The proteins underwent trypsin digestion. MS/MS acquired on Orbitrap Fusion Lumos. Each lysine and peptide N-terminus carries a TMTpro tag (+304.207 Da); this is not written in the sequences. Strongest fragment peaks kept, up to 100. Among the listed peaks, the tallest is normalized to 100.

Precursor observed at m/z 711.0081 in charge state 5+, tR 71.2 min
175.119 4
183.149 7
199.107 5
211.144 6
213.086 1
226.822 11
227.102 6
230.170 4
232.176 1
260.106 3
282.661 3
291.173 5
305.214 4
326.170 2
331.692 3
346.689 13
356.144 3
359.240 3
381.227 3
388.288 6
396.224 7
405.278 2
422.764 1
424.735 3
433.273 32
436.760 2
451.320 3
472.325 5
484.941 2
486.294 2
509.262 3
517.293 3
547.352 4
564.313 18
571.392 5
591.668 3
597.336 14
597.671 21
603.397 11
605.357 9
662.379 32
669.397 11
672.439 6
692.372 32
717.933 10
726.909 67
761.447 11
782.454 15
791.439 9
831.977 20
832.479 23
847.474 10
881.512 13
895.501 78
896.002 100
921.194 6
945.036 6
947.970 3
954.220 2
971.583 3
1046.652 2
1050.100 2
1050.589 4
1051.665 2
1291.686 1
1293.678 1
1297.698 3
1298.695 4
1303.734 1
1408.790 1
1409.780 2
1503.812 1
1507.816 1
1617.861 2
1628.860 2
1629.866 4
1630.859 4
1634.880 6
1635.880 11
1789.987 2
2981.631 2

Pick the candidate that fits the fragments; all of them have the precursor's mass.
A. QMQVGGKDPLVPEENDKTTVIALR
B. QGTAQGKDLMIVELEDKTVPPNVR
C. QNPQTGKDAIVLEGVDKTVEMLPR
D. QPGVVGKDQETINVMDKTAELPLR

Best fit: A
Looking at matched b and y ions, we get 21 for A, 6 for B, 4 for C and 3 for D.

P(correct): 0.99
Peak labels: 175.119 -> y1 | 183.149 -> int. PL-CO | 199.107 -> int. PE-CO | 211.144 -> int. PL | 213.086 -> int. DP | 227.102 -> int. PE | 260.106 -> int. MQ | 305.214 -> whole tag | 326.170 -> int. DPL | 356.144 -> int. PEE | 359.240 -> y3 | 405.278 -> a1 | 433.273 -> b1 | 472.325 -> y4 | 547.352 -> int. GGK | 564.313 -> b2 | 571.392 -> y5 | 597.336 -> y13^3 | 597.671 -> y13^3 13C | 603.397 -> y8^2 | 605.357 -> int. GKD | 662.379 -> int. NDK | 669.397 -> b7^2 | 672.439 -> y6 | 692.372 -> b3 | 717.933 -> y10^2 | 726.909 -> b8^2 | 782.454 -> y11^2 | 791.439 -> b4 | 831.977 -> b10^2 | 832.479 -> b10^2 13C | 881.512 -> b11^2 | 895.501 -> y13^2 | 896.002 -> y13^2 13C | 945.036 -> y14^2 | 1050.100 -> y16^2 | 1789.987 -> y13